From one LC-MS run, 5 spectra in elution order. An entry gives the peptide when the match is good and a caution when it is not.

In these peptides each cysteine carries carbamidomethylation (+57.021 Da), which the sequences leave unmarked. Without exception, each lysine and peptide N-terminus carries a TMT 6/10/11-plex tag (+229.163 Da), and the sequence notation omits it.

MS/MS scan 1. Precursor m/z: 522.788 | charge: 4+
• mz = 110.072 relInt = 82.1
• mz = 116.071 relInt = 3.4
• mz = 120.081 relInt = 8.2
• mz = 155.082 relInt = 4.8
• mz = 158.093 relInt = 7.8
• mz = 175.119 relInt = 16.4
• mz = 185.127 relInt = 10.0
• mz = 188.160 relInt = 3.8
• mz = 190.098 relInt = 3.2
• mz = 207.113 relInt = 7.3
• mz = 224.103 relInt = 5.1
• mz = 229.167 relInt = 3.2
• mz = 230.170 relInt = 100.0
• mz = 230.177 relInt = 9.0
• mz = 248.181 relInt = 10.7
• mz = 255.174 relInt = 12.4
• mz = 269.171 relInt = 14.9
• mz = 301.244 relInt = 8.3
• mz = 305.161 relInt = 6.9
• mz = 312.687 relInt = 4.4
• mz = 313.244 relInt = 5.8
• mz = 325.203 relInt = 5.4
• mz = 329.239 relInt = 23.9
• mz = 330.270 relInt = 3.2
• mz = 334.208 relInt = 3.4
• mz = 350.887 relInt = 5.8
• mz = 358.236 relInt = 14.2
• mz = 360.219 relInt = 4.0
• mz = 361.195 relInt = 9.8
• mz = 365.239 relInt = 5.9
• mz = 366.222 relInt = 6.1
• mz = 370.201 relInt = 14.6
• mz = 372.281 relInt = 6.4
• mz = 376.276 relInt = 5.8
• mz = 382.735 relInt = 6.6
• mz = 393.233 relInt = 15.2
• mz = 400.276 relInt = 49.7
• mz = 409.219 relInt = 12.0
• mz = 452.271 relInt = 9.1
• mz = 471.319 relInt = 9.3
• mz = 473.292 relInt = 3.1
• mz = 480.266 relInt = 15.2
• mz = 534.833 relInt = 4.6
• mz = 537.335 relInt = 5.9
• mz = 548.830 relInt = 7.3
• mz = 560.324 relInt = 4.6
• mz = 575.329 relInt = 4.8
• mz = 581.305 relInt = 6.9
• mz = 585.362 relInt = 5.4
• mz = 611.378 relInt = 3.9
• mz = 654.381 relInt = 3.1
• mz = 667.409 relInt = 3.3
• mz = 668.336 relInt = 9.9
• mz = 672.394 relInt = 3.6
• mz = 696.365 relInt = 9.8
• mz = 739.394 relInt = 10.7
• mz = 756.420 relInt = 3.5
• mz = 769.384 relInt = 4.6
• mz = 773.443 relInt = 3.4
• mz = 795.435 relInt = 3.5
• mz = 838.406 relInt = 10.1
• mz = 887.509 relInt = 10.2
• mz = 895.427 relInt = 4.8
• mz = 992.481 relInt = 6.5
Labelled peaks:
mz,ion
175.119,y1
409.219,y3
581.305,y5
668.336,y6
769.384,y7
838.406,y8
895.427,y9
992.481,y10
329.239,b1
400.276,b2
537.335,b3
269.171,b3^2+
312.687,b4^2+
739.394,b5
370.201,b5^2+
548.830,b6^2+
366.222,b6^3+
158.093,y1-NH3
305.161,y2-NH3
361.195,b5-H2O^2+
301.244,a1
372.281,a2
155.082,int PG
224.103,int PGS(-h2o)
473.292,int DK
560.324,int SDK
110.072,immonium H
120.081,immonium F
230.170,whole tag
Ranked matches:
#1 VAHSDKPGS(-h2o)TSTASFR	85%
#2 something unlisted	15%
Mods: dehydration on S9
Calculated mass: 2087.1165 Da
Matched intensity: 66%
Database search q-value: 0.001
Protein: Vesicle-associated membrane protein-associated protein A (VAPA, Q9P0L0)
Residues: 206-221
Species: Homo sapiens
Residues the ladder does not order: T12-A13, S14-F15

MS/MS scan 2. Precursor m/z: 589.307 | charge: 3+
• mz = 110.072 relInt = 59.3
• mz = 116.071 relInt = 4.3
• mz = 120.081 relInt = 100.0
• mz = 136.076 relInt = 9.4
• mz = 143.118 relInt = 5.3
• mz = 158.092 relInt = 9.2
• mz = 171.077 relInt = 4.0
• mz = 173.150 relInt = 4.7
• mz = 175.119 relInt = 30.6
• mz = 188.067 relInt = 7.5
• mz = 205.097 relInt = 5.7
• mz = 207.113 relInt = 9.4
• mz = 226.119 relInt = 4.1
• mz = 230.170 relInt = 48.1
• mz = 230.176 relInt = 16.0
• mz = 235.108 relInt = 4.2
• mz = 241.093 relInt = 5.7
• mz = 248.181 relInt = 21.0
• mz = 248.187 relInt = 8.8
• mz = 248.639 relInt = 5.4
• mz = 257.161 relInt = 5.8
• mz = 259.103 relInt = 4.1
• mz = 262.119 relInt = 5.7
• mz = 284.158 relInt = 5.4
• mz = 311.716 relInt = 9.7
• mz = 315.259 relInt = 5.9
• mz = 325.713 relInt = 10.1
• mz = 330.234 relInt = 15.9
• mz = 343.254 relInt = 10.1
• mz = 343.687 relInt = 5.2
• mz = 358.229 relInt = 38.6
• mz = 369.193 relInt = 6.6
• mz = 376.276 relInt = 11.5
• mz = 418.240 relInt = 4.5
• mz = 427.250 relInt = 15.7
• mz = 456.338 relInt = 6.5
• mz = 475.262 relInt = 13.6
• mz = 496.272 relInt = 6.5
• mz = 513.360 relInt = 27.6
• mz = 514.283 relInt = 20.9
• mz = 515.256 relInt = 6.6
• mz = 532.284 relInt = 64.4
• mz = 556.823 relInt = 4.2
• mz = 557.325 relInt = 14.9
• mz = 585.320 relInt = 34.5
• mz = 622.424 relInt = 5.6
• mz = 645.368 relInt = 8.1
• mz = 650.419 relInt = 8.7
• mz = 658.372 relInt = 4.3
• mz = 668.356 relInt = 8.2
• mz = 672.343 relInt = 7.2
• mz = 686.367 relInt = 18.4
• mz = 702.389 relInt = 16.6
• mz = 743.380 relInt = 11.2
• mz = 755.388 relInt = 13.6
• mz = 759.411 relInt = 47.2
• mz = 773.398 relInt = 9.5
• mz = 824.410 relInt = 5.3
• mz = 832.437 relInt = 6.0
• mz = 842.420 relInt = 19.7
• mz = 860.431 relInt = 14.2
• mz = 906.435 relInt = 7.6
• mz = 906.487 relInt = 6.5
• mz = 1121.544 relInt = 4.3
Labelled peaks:
mz,ion
175.119,y1
418.240,y4
475.262,y5
532.284,y6
645.368,y7
702.389,y8
759.411,y9
906.487,y10
358.229,b1
427.250,b2
514.283,b3
585.320,b4
686.367,b5
773.398,b6
860.431,b7
1121.544,b10
158.092,y1-NH3
257.161,y2-NH3
515.256,y6-NH3
496.272,b3-H2O
668.356,b5-H2O
755.388,b6-H2O
842.420,b7-H2O
330.234,a1
557.325,a4
658.372,a5
832.437,a7
205.097,int FG
207.113,int SF-CO
235.108,int SF
259.103,int GGGS
262.119,int FGG
120.081,immonium F
230.170,whole tag
Ranked matches:
#1 QS(-h2o)SATSSFGGLGGGSVR	70%
#2 QSS(-h2o)ATSSFGGLGGGSVR	15%
Protein: Keratin, type I cytoskeletal 19 (KRT19, P08727)
Residues: 8-24
Species: Homo sapiens

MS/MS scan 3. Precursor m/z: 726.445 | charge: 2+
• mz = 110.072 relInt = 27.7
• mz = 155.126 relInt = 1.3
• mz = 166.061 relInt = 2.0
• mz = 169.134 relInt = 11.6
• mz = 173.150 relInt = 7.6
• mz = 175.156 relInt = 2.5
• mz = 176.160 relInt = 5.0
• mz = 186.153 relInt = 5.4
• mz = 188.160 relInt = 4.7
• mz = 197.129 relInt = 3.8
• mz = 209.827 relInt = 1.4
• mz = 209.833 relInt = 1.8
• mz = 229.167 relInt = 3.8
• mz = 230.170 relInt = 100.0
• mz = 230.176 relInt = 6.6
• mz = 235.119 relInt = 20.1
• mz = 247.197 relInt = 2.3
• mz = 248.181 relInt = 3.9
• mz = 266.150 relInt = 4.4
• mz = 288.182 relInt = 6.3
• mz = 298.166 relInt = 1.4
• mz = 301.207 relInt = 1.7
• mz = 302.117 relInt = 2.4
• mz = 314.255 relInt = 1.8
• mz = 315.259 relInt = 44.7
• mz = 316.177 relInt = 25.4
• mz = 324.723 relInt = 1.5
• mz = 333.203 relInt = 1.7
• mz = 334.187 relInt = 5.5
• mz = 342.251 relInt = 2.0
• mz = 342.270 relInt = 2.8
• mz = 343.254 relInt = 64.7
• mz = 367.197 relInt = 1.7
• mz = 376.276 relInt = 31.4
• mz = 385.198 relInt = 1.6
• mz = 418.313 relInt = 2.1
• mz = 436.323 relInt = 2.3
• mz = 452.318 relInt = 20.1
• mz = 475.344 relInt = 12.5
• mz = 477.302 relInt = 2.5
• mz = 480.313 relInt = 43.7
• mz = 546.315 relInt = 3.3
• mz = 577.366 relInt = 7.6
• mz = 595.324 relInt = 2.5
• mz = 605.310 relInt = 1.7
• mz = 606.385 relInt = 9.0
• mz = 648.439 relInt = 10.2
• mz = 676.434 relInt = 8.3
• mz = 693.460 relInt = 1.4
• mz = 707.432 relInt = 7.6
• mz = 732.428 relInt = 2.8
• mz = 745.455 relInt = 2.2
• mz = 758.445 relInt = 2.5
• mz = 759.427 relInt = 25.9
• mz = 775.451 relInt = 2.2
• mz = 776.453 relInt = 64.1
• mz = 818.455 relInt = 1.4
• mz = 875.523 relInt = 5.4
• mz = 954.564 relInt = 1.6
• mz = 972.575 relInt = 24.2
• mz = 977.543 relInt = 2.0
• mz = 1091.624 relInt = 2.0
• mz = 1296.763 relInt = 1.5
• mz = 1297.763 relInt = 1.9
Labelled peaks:
mz,ion
376.276,y1
475.344,y2
606.385,y3
707.432,y4
776.453,y5
875.523,y6
972.575,y7
343.254,b1
480.313,b2
577.366,b3
676.434,b4
745.455,b5
977.543,b7
758.445,y5-H2O
759.427,y5-NH3
954.564,y7-H2O
1091.624,y8-H2O
546.315,y8-H2O^2+
315.259,a1
452.318,a2
648.439,a4
169.134,int PV-CO
197.129,int PV
235.119,int HP
266.150,int PVS(-h2o)
302.117,int S(-h2o)TM
334.187,int HPV
367.197,int PVS(-h2o)T
110.072,immonium H
230.170,whole tag
Ranked matches:
#1 IHPVS(-h2o)TMVK	90%
Mods: dehydration on S5
Calculated mass: 1450.8736 Da
Matched intensity: 83%
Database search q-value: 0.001
Protein: L-lactate dehydrogenase B chain (LDHB, P07195)
Residues: 271-279
Species: Homo sapiens
Residues the ladder does not order: none

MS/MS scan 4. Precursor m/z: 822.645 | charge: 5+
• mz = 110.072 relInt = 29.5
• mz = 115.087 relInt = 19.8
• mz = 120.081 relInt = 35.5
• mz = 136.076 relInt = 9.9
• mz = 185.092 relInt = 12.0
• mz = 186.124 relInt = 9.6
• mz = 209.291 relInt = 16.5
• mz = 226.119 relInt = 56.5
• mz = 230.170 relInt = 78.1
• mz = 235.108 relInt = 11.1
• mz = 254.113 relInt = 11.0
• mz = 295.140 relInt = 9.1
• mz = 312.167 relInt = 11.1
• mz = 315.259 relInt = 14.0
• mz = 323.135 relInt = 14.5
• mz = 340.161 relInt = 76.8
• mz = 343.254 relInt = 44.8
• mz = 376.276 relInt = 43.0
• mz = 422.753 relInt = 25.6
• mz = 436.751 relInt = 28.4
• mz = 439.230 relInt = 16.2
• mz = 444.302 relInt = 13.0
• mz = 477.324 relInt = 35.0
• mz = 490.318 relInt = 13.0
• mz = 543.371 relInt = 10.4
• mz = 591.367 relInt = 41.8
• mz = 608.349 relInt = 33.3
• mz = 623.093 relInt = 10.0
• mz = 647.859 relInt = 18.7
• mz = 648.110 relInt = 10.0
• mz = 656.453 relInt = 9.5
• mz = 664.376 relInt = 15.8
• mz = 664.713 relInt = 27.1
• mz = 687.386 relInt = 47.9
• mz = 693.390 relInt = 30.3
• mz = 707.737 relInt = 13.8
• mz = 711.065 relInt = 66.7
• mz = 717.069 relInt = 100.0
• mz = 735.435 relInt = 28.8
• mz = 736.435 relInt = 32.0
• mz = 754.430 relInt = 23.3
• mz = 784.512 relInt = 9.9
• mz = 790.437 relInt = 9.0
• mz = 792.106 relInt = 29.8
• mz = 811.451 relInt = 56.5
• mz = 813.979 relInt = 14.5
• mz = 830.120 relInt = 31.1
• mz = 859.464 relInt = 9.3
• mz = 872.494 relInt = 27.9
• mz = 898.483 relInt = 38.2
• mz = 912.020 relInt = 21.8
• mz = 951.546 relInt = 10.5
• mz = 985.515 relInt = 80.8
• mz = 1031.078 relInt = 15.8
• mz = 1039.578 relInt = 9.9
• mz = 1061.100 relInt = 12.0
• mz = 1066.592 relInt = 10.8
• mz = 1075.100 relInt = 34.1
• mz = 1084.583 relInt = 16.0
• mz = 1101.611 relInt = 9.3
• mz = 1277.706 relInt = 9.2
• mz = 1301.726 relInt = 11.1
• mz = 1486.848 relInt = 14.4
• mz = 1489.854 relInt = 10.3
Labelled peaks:
mz,ion
376.276,y1
477.324,y2
591.367,y3
754.430,y4
811.451,y5
898.483,y6
985.515,y7
1084.583,y8
343.254,b1
735.435,b5
872.494,b6
436.751,b6^2+
912.020,b14^2+
608.349,b14^3+
664.376,b16^3+
1039.578,b17^2+
693.390,b17^3+
1075.100,b18^2+
717.069,b18^3+
792.106,b20^3+
830.120,b21^3+
315.259,a1
185.092,int PS
226.119,int PQ
235.108,int FS
340.161,int PQN
439.230,int PQNV
110.072,immonium H
120.081,immonium F
136.076,immonium Y
230.170,whole tag
664.713,b16^3+ M+1
736.435,b5 M+1
Ranked matches:
#1 LPHSAHPSGKPPSAPASAPQNVFSTTVSSGYNTK via the M+2 peak	95%
Mods: only the fixed ones
Calculated mass: 4106.1794 Da
Matched intensity: 71%
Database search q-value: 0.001
Protein: Partitioning defective 3 homolog (PARD3, Q8TEW0)
Residues: 421-454
Species: Homo sapiens
Residues the ladder does not order: P2-A5, P7-A14, P15-A16, P19-Q20, V22-T26

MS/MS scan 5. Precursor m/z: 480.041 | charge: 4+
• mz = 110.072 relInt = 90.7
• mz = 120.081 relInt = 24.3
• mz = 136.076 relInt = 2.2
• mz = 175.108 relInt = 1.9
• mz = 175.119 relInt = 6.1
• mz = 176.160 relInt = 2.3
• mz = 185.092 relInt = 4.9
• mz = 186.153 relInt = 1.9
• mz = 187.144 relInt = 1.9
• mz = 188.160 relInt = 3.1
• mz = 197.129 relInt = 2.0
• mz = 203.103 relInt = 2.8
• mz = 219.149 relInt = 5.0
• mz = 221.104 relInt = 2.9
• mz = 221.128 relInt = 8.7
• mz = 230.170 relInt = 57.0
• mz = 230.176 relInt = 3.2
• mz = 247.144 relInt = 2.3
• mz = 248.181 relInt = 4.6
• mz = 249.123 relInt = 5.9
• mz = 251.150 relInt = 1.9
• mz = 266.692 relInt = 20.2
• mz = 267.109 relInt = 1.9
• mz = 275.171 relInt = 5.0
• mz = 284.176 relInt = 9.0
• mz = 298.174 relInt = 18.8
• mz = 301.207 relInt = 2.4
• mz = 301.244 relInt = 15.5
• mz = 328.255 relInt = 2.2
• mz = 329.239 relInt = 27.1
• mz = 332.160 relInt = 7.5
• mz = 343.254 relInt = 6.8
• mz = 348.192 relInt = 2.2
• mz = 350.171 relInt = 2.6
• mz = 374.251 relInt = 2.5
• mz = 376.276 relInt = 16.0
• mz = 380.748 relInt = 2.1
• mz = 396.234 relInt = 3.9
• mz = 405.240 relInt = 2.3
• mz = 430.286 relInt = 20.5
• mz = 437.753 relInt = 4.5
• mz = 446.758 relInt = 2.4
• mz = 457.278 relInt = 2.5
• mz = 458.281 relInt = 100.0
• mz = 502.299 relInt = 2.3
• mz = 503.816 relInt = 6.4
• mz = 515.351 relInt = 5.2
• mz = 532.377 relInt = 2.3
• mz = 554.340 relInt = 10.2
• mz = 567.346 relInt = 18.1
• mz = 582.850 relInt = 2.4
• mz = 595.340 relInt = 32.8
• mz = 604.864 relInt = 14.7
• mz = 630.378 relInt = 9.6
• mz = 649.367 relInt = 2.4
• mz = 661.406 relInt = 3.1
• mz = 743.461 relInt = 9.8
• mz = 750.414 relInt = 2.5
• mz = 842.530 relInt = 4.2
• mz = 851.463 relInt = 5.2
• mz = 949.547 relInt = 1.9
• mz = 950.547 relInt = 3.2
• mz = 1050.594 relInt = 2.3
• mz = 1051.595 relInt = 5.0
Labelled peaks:
mz,ion
376.276,y1
532.377,y2
266.692,y2^2+
380.748,y4^2+
430.286,y5^2+
503.816,y6^2+
554.340,y7^2+
604.864,y8^2+
661.406,y9^2+
329.239,b1
458.281,b2
595.340,b3
298.174,b3^2+
405.240,b5^2+
515.351,y2-NH3
630.378,y3-NH3
743.461,y4-NH3
842.530,y5-NH3
396.234,b5-H2O^2+
446.758,b6-H2O^2+
301.244,a1
567.346,a3
175.108,int TT-CO
185.092,int TT-H2O
203.103,int TT
219.149,int FV-CO
221.128,int TF-CO
247.144,int FV
249.123,int TF
251.150,int HL
267.109,int EH
332.160,int TTF-H2O
348.192,int TFV
350.171,int TTF
110.072,immonium H
120.081,immonium F
230.170,whole tag
Ranked matches:
#1 VEHLTTFVLDRK via the M+1 peak	99%
Mods: only the fixed ones
Calculated mass: 1915.1297 Da
Matched intensity: 86%
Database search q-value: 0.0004
Protein: Epidermal growth factor receptor kinase substrate 8 (EPS8, Q12929)
Residues: 67-78
Species: Homo sapiens
Residues the ladder does not order: L9-D10

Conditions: In terms of species, the sample is from Homo sapiens. Sample details: run type: fraction series; material: cells; fraction: 8. Cleaved with trypsin. Peptides were fragmented with HCD and the spectra were recorded on Q Exactive HF.